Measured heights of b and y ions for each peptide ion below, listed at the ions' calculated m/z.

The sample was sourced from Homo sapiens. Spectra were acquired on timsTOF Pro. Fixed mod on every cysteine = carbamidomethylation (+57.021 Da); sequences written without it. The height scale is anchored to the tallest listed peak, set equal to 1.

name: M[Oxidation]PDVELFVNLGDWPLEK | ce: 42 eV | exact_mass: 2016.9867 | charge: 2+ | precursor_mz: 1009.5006
Peak m/z | Abundance | assignment
245.095 | 0.84 | b2
276.155 | 0.91 | y2
360.122 | 0.57 | b3
389.239 | 0.37 | y3
459.191 | 0.43 | b4
486.292 | 0.83 | y4
588.233 | 1.00 | b5
672.372 | 0.56 | y5
701.317 | 0.99 | b6
787.398 | 0.13 | y6
844.420 | 0.35 | y7
848.386 | 0.15 | b7
947.454 | 0.63 | b8
957.504 | 0.87 | y8
1061.497 | 0.13 | b9
1071.547 | 0.41 | y9
1170.615 | 0.29 | y10
1174.581 | 0.80 | b10
1317.684 | 0.15 | y11
1430.768 | 0.87 | y12
1559.810 | 0.32 | y13

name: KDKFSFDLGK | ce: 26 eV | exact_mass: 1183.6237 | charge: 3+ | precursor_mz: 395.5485
Peak m/z | Abundance | assignment
204.134 | 0.52 | y2
244.129 | 0.16 | b2
317.218 | 0.67 | y3
372.224 | 0.41 | b3
377.200 | 0.61 | b6 2+
432.245 | 1.00 | y4
434.714 | 0.28 | b7 2+
471.258 | 0.91 | y8 2+
519.293 | 0.46 | b4
579.314 | 0.53 | y5
606.325 | 0.40 | b5
666.346 | 0.68 | y6
753.393 | 0.13 | b6
813.414 | 0.84 | y7
868.420 | 0.53 | b7

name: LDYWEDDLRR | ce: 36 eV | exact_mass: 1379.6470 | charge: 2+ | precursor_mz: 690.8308
Peak m/z | Abundance | assignment
229.118 | 0.38 | b2
331.220 | 0.52 | y2
392.182 | 1.00 | b3
444.304 | 0.86 | y3
559.331 | 0.44 | y4
578.261 | 0.71 | b4
674.358 | 0.44 | y5
707.304 | 0.30 | b5
803.401 | 0.42 | y6
822.330 | 0.27 | b6
989.480 | 0.34 | y7
1152.543 | 0.08 | y8
1206.543 | 0.51 | b9
1267.570 | 0.32 | y9

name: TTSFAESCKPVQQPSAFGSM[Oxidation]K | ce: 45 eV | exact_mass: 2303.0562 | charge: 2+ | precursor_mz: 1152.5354
Peak m/z | Abundance | assignment
438.202 | 0.88 | y4
585.270 | 0.40 | y5
656.307 | 1.00 | y6
724.315 | 0.17 | b7
743.339 | 0.71 | y7
840.392 | 0.90 | y8
968.451 | 1.00 | y9
1012.440 | 0.90 | b9
1292.630 | 0.41 | y12

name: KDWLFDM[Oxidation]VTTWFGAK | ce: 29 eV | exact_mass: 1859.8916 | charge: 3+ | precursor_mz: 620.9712
Peak m/z | Abundance | assignment
275.171 | 0.27 | y3
355.187 | 0.29 | y6 2+
405.711 | 0.50 | y7 2+
422.240 | 1.00 | y4
476.715 | 0.40 | b7 2+
543.293 | 0.34 | b4
576.773 | 0.23 | b9 2+
608.319 | 0.42 | y5
690.361 | 0.23 | b5
709.367 | 0.26 | y6
805.388 | 0.39 | b6
810.414 | 0.50 | y7
909.483 | 0.34 | y8
952.423 | 0.36 | b7
1051.492 | 0.20 | b8
1152.539 | 0.07 | b9

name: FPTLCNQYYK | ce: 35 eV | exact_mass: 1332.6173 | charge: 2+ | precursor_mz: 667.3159
Peak m/z | Abundance | assignment
245.128 | 0.62 | b2
310.176 | 0.44 | y2
346.176 | 0.53 | b3
459.260 | 0.70 | b4
473.239 | 0.65 | y3
619.291 | 0.46 | b5
715.341 | 0.92 | y5
733.334 | 0.41 | b6
861.392 | 0.46 | b7
875.372 | 1.00 | y6
988.456 | 0.69 | y7
1024.456 | 0.20 | b8
1089.503 | 0.64 | y8
1186.556 | 0.59 | y9

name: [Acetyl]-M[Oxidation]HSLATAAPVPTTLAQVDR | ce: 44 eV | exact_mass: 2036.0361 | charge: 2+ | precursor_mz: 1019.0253
Peak m/z | Abundance | assignment
327.112 | 0.23 | b2
389.214 | 0.40 | y3
414.144 | 0.25 | b3
517.273 | 0.39 | y4
527.228 | 0.83 | b4
588.310 | 0.39 | y5
598.265 | 0.66 | b5
699.313 | 0.76 | b6
770.350 | 0.59 | b7
841.387 | 1.00 | b8
1000.542 | 0.36 | y9
1037.508 | 0.09 | b10
1099.611 | 0.28 | y10
1196.663 | 0.61 | y11
1267.700 | 0.44 | y12
1338.738 | 0.09 | y13
1439.785 | 0.41 | y14

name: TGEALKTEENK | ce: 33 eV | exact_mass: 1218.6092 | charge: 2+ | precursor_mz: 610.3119
Peak m/z | Abundance | assignment
261.156 | 1.00 | y2
288.119 | 0.69 | b3
359.156 | 0.81 | b4
390.198 | 0.59 | y3
472.240 | 0.46 | b5
519.241 | 0.58 | y4
620.289 | 0.80 | y5
701.383 | 0.45 | b7
748.384 | 0.61 | y6
830.425 | 0.67 | b8
861.468 | 0.53 | y7
932.505 | 0.59 | y8
959.468 | 0.39 | b9
1061.547 | 0.58 | y9

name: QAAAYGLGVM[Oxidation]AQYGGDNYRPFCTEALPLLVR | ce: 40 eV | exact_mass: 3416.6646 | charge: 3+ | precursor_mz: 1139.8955
Peak m/z | Abundance | assignment
342.177 | 0.76 | b4
505.241 | 0.65 | b5
562.262 | 0.78 | b6
597.408 | 0.56 | y5
675.346 | 0.11 | b7
710.492 | 0.48 | y6
732.367 | 0.12 | b8
781.529 | 0.12 | y7
786.440 | 0.64 | y13 2+
831.436 | 0.31 | b9
982.507 | 0.53 | y16 2+
1001.957 | 0.63 | b19 2+
1011.017 | 1.00 | y17 2+
1039.528 | 0.82 | y18 2+
1121.060 | 0.52 | y19 2+
1177.567 | 0.27 | b12
1185.089 | 0.38 | y20 2+
1204.033 | 0.66 | b22 2+
1220.608 | 0.57 | y21 2+
1343.659 | 0.52 | y23 2+
1354.597 | 0.31 | b25 2+
1372.170 | 0.61 | y24 2+
1411.139 | 0.64 | b26 2+
1428.712 | 0.13 | y25 2+
1457.223 | 0.69 | y26 2+
1538.755 | 0.57 | y27 2+

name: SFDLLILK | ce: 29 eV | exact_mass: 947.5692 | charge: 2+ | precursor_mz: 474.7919
Peak m/z | Abundance | assignment
235.108 | 0.12 | b2
260.197 | 0.46 | y2
350.135 | 0.44 | b3
373.281 | 0.35 | y3
463.219 | 0.12 | b4
486.365 | 0.18 | y4
599.449 | 0.60 | y5
689.387 | 0.32 | b6
714.476 | 1.00 | y6
861.544 | 0.14 | y7

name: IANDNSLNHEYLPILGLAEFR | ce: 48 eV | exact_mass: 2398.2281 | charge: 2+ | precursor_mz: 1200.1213
Peak m/z | Abundance | assignment
322.187 | 0.16 | y2
451.230 | 0.17 | y3
522.267 | 0.17 | y4
615.273 | 1.00 | b6
635.351 | 0.54 | y5
692.373 | 0.70 | y6
979.459 | 0.19 | b9
1015.594 | 0.81 | y9
1291.741 | 0.57 | y11
1384.649 | 0.71 | b12

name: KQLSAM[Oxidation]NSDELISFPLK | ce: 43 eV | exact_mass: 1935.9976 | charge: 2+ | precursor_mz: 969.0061
Peak m/z | Abundance | assignment
357.250 | 0.75 | y3
370.245 | 0.62 | b3
457.277 | 0.22 | b4
504.318 | 1.00 | y4
591.350 | 0.44 | y5
675.349 | 0.56 | b6
704.434 | 0.27 | y6
876.424 | 0.77 | b8
1262.663 | 0.22 | y11
1480.735 | 0.21 | y13

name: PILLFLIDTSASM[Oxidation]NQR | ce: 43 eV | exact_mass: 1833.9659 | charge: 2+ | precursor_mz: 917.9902
Peak m/z | Abundance | assignment
211.144 | 0.43 | b2
324.228 | 0.47 | b3
417.220 | 0.26 | y3
437.312 | 1.00 | b4
564.256 | 0.39 | y4
584.381 | 0.74 | b5
651.288 | 0.50 | y5
697.465 | 0.51 | b6
722.325 | 0.45 | y6
809.357 | 0.48 | y7
810.549 | 0.36 | b7
910.405 | 0.30 | y8
925.576 | 0.19 | b8
1025.432 | 0.43 | y9
1138.516 | 0.63 | y10
1251.600 | 0.24 | y11
1398.668 | 0.26 | y12
1511.752 | 0.13 | y13
1660.861 | 0.06 | b15

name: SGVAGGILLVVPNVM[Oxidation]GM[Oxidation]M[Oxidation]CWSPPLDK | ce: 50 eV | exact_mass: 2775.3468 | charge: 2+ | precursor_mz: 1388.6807
Peak m/z | Abundance | assignment
429.209 | 0.35 | b6
542.293 | 1.00 | b7
569.329 | 0.53 | y5
655.377 | 0.42 | b8
656.361 | 0.44 | y6
768.461 | 0.42 | b9
842.441 | 0.08 | y7
867.530 | 0.38 | b10
966.598 | 0.31 | b11
1002.471 | 0.57 | y8